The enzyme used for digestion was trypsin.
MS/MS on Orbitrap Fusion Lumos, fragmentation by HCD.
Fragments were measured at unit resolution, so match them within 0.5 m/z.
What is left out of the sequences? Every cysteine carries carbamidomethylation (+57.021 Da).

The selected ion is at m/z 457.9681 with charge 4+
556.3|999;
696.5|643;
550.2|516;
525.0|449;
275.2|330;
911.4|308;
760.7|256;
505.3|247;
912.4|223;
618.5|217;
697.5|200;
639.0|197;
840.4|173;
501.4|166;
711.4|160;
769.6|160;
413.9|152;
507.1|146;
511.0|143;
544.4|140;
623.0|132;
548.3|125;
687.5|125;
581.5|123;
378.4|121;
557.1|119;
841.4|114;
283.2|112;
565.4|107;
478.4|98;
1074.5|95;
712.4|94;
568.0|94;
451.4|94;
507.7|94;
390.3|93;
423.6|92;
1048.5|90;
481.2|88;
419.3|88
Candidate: YFRDEYEAHIN(deam)DKK
Confidence in the match: secure, 98%
Mods: deamidation on N11
Elemental formula: C82H117N21O27
Theoretical neutral mass: 1827.8428 Da
Precursor error: +0.3 ppm
Intensity explained: 34%
Backbone bonds with an ion: 9 of 13
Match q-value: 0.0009
Precursor neutral mass: 1827.843 Da
Residues whose order the peaks leave open: F2-E5
Identified fragments:
y2 275.2
a2 283.2
y6++ 378.4
y3 390.3
y7++ 413.9
y8++ 478.4
y4 505.3
y13+++ 556.3
y5 618.5
b5 711.4
b5 isotope 712.4
b8 1074.5